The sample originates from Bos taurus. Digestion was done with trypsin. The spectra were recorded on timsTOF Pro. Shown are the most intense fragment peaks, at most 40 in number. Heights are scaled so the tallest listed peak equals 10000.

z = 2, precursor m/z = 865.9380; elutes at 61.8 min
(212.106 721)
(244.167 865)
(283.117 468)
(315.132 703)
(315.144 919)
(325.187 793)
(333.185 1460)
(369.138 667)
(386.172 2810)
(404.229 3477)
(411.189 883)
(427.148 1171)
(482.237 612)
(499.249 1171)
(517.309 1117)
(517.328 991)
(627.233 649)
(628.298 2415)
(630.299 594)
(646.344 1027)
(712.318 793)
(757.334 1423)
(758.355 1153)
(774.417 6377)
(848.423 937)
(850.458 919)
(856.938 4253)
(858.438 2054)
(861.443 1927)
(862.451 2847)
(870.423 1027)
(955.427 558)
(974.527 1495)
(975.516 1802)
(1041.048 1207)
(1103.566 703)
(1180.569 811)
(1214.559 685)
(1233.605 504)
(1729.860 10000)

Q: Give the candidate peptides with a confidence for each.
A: NAEALEELSQELAASR
Reliability: fairly high, 90%
Not ruled out: nothing close

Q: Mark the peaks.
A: 315.132 b3+ | 333.185 y3+ | 369.138 b4-NH3+ | 386.172 b4+ | 404.229 y4+ | 499.249 b5+ | 517.309 y5+ | 628.298 b6+ | 646.344 y6+ | 757.334 b7+ | 774.417 y7+ | 856.938 precursor-H2O++ | 861.443 y8+ | 870.423 b8+ | 974.527 y9+ | 1103.566 y10+ | 1214.559 b11+

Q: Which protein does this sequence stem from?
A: Dehydrogenase/reductase SDR family member 7B (DHRS7B, Q3T0R4), residues 85 to 100.

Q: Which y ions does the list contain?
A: y3, y4, y5, y6, y7, y8, y9 and y10.

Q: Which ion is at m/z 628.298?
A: The ion b6+ accounts for m/z 628.298: the first 6 residues (NAEALE), charge 1+.